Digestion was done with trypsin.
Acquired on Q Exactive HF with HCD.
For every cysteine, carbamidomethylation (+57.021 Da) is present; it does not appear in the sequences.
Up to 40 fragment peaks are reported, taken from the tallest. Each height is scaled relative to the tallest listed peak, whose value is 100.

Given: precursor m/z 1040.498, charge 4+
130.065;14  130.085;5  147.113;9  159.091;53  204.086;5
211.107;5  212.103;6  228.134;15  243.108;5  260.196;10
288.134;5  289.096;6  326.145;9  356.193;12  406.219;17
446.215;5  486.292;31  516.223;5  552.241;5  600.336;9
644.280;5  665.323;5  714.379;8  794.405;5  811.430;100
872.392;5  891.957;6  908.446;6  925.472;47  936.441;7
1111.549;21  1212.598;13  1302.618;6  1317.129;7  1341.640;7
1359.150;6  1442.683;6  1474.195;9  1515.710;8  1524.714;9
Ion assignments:
y(1)-NH3 130.085
y(1) 147.113
W immonium 159.091
b(2)-NH3 211.107
int(NP) 212.103
b(2) 228.134
int(NQ) 243.108
y(2) 260.196
int(TW) 288.134
int(QC) 289.096
int(NPN) 326.145
b(3) 356.193
y(7)^2 406.219
y(4) 486.292
b(4) 516.223
int(PNNPE) 552.241
y(5) 600.336
b(5) 644.280
int(PNNPEL) 665.323
y(6) 714.379
y(7)-NH3 794.405
y(7) 811.430
b(7) 872.392
y(8)-NH3 908.446
y(8) 925.472
y(9) 1111.549
y(10) 1212.598
b(23)^2 1302.618
y(23)^2 1317.129
y(11) 1341.640
b(24)^2 1359.150
y(12) 1442.683
b(26)^2 1474.195
b(27)-H2O^2 1515.710
b(27)^2 1524.714
Interpretation: LNQCQLDNINALEPDHRVESEAGLTETWNPNNPELK, high
Modified residues: only the fixed ones
Calculated mass: 4157.9712 Da
Matched intensity: 93%
Backbone bonds with an ion: 18 of 35
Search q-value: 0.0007
Order taken from the database: L1-N2, L6-D7, N8-E13, P14-G23, P33-E34